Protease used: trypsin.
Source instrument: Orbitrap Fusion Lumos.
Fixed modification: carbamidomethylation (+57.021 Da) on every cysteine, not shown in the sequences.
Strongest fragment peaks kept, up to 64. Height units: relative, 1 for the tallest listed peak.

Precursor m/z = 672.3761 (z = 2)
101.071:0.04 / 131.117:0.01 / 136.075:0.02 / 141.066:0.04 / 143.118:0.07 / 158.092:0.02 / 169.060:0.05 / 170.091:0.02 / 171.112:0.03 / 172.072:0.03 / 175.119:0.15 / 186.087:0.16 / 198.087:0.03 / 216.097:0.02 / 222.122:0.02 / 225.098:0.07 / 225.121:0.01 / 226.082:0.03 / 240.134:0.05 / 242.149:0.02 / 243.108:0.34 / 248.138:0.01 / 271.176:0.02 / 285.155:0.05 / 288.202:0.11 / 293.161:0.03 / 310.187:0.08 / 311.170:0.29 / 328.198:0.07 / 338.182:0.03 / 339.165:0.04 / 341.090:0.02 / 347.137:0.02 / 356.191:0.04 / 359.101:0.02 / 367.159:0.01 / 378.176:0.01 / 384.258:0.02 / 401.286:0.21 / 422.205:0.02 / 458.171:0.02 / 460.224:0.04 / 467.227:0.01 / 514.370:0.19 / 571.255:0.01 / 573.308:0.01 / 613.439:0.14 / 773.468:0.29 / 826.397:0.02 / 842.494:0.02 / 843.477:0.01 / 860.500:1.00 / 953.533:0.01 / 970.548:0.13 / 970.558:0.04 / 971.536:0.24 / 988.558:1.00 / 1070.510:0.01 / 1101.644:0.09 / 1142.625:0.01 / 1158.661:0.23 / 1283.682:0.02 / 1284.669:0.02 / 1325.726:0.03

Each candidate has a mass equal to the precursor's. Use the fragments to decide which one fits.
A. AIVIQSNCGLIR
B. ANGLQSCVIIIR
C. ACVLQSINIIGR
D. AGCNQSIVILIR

B.

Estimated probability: 99%
Matched peaks: [(175.119, "y(1)"), (288.202, "y(2)"), (401.286, "y(3)"), (514.370, "y(4)"), (613.439, "y(5)"), (773.468, "y(6)"), (860.500, "y(7)"), (988.558, "y(8)"), (1101.644, "y(9)"), (1158.661, "y(10)"), (186.087, "b(2)"), (243.108, "b(3)"), (356.191, "b(4)"), (271.176, "y(2)-NH3"), (384.258, "y(3)-NH3"), (842.494, "y(7)-H2O"), (843.477, "y(7)-NH3"), (970.548, "y(8)-H2O"), (971.536, "y(8)-NH3"), (169.060, "b(2)-NH3"), (225.098, "b(3)-H2O"), (226.082, "b(3)-NH3"), (338.182, "b(4)-H2O"), (339.165, "b(4)-NH3"), (467.227, "b(5)-NH3"), (158.092, "a(2)"), (328.198, "a(4)"), (143.118, "internal GL-CO"), (171.112, "internal GL"), (172.072, "internal NG"), (198.087, "internal QS-H2O"), (216.097, "internal QS"), (242.149, "internal LQ"), (285.155, "internal NGL"), (347.137, "internal SCV"), (460.224, "internal SCVI"), (101.071, "imm(Q)")]